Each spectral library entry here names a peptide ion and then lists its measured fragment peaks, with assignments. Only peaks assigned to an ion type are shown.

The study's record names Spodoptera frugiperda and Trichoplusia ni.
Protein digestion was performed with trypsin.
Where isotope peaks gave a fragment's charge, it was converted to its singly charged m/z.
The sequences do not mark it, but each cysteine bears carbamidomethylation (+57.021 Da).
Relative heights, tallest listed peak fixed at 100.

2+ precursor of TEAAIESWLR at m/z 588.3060
[
productMz:112.087; I:5; ann:imm. R-NH3
productMz:157.134; I:11; ann:internal AI-CO
productMz:158.093; I:13; ann:y1-NH3
productMz:159.093; I:8; ann:imm. W
productMz:175.119; I:79; ann:y1
productMz:185.128; I:11; ann:internal AI
productMz:203.103; I:95; ann:a2
productMz:213.087; I:12; ann:b2-H2O
productMz:215.139; I:19; ann:internal IE-CO
productMz:231.098; I:99; ann:b2
productMz:243.134; I:12; ann:internal IE
productMz:271.176; I:9; ann:y2-NH3
productMz:284.123; I:9; ann:b3-H2O
productMz:302.135; I:48; ann:b3
productMz:373.174; I:13; ann:b4
productMz:457.256; I:6; ann:y3-NH3
productMz:561.315; I:38; ann:y4
productMz:672.347; I:6; ann:y5-H2O
productMz:690.357; I:57; ann:y5
productMz:803.440; I:52; ann:y6
productMz:874.478; I:50; ann:y7
productMz:945.515; I:100; ann:y8
]
Conf.: firm, 99%

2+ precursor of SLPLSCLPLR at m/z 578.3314
[
productMz:158.092; I:17; ann:y1-NH3
productMz:173.129; I:69; ann:a2
productMz:175.119; I:36; ann:y1
productMz:201.123; I:14; ann:b2
productMz:298.172; I:18; ann:b3
productMz:368.229; I:24; ann:y3-NH3
productMz:385.255; I:18; ann:y3
productMz:498.340; I:8; ann:y4
productMz:658.369; I:14; ann:y5
productMz:745.402; I:100; ann:y6
productMz:858.485; I:39; ann:y7
productMz:937.530; I:10; ann:y8-H2O
productMz:955.538; I:62; ann:y8
]
Conf.: firm, 99%

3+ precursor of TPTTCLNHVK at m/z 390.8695
[
productMz:110.072; I:100; ann:imm. H
productMz:129.103; I:52; ann:y1-H2O
productMz:130.087; I:63; ann:y1-NH3
productMz:133.043; I:21; ann:imm. C(cam)
productMz:147.113; I:46; ann:y1
productMz:171.113; I:58; ann:a2
productMz:175.108; I:23; ann:internal TT-CO
productMz:181.097; I:13; ann:b2-H2O
productMz:185.092; I:9; ann:internal TT-H2O
productMz:192.125; I:6; ann:y3++
productMz:199.108; I:29; ann:b2
productMz:203.103; I:13; ann:internal TT
productMz:209.140; I:12; ann:internal HV-CO
productMz:237.135; I:20; ann:internal HV
productMz:246.182; I:19; ann:y2
productMz:252.110; I:25; ann:internal NH
productMz:262.085; I:10; ann:internal TC
productMz:282.145; I:12; ann:b3-H2O
productMz:300.156; I:6; ann:b3
productMz:365.191; I:14; ann:internal LNH
productMz:383.240; I:21; ann:y3
productMz:480.258; I:13; ann:y4-NH3
productMz:497.286; I:23; ann:y4
productMz:525.221; I:10; ann:internal CLNH
productMz:593.342; I:7; ann:y5-NH3
productMz:610.368; I:21; ann:y5
productMz:753.372; I:21; ann:y6-NH3
productMz:770.398; I:47; ann:y6
productMz:854.423; I:8; ann:y7-NH3
productMz:871.445; I:25; ann:y7
productMz:972.495; I:16; ann:y8
productMz:1069.546; I:18; ann:y9
]
Conf.: firm, 99%

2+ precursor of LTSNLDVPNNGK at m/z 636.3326
[
productMz:129.102; I:12; ann:y1-H2O
productMz:130.086; I:5; ann:y1-NH3
productMz:147.113; I:7; ann:y1
productMz:187.144; I:22; ann:a2
productMz:197.128; I:13; ann:b2-H2O
productMz:204.134; I:6; ann:y2
productMz:215.139; I:15; ann:b2
productMz:284.160; I:5; ann:b3-H2O
productMz:301.154; I:5; ann:y3-NH3
productMz:303.130; I:5; ann:internal TSN
productMz:315.166; I:4; ann:internal SNL
productMz:318.177; I:12; ann:y3
productMz:326.146; I:8; ann:internal PNN
productMz:383.167; I:4; ann:internal PNNG
productMz:399.187; I:4; ann:b4-NH3
productMz:416.216; I:3; ann:b4
productMz:430.193; I:4; ann:internal SNLD
productMz:432.221; I:6; ann:y4
productMz:529.273; I:100; ann:y5
productMz:628.342; I:18; ann:y6
productMz:743.367; I:18; ann:y7
productMz:856.451; I:6; ann:y8
productMz:970.489; I:4; ann:y9
productMz:1057.527; I:6; ann:y10
]
Conf.: firm, 99%

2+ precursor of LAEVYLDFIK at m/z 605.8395
[
productMz:120.081; I:66; ann:imm. F
productMz:129.102; I:28; ann:y1-H2O
productMz:130.086; I:19; ann:y1-NH3
productMz:136.075; I:57; ann:imm. Y
productMz:147.113; I:39; ann:y1
productMz:157.133; I:100; ann:a2
productMz:173.092; I:9; ann:internal AE-CO
productMz:185.128; I:95; ann:b2
productMz:201.087; I:20; ann:internal AE
productMz:201.123; I:26; ann:internal EV-CO
productMz:229.118; I:16; ann:internal EV
productMz:233.165; I:19; ann:internal FI-CO
productMz:235.108; I:4; ann:internal DF-CO
productMz:235.143; I:5; ann:internal VY-CO
productMz:249.160; I:12; ann:internal YL-CO
productMz:260.196; I:19; ann:y2
productMz:261.159; I:6; ann:internal FI
productMz:263.103; I:10; ann:internal DF
productMz:263.137; I:10; ann:internal VY
productMz:277.154; I:14; ann:internal YL
productMz:286.176; I:4; ann:a3
productMz:300.155; I:13; ann:internal AEV
productMz:314.170; I:32; ann:b3
productMz:374.169; I:6; ann:internal EVY-H2O
productMz:376.185; I:22; ann:internal LDF
productMz:392.181; I:49; ann:internal EVY
productMz:407.265; I:30; ann:y3
productMz:491.248; I:5; ann:internal VYLD
productMz:522.292; I:32; ann:y4
productMz:539.250; I:15; ann:internal YLDF
productMz:635.377; I:29; ann:y5
productMz:798.439; I:49; ann:y6
productMz:897.509; I:21; ann:y7
productMz:1008.536; I:4; ann:y8-H2O
productMz:1026.551; I:18; ann:y8
productMz:1097.590; I:12; ann:y9
]
Conf.: firm, 99%

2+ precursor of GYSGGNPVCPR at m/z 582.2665
[
productMz:133.043; I:8; ann:imm. C(cam)
productMz:136.076; I:44; ann:imm. Y
productMz:145.061; I:6; ann:internal SG
productMz:169.134; I:4; ann:internal PV-CO
productMz:175.119; I:17; ann:y1
productMz:184.072; I:5; ann:internal SGG-H2O
productMz:193.097; I:60; ann:a2
productMz:197.129; I:5; ann:internal PV
productMz:202.082; I:12; ann:internal SGG
productMz:221.092; I:15; ann:b2
productMz:229.093; I:3; ann:internal GGN
productMz:255.146; I:5; ann:y2-NH3
productMz:272.173; I:21; ann:y2
productMz:290.114; I:4; ann:b3-H2O
productMz:308.120; I:5; ann:b3
productMz:316.125; I:6; ann:internal SGGN
productMz:357.159; I:7; ann:internal PVC
productMz:404.157; I:3; ann:b5-H2O
productMz:415.174; I:6; ann:y3-NH3
productMz:432.203; I:16; ann:y3
productMz:519.183; I:4; ann:b6-NH3
productMz:531.271; I:7; ann:y4
productMz:611.299; I:4; ann:y5-NH3
productMz:628.323; I:100; ann:y5
productMz:742.367; I:9; ann:y6
productMz:799.387; I:12; ann:y7
productMz:856.409; I:22; ann:y8
productMz:943.440; I:34; ann:y9
]
Conf.: firm, 99%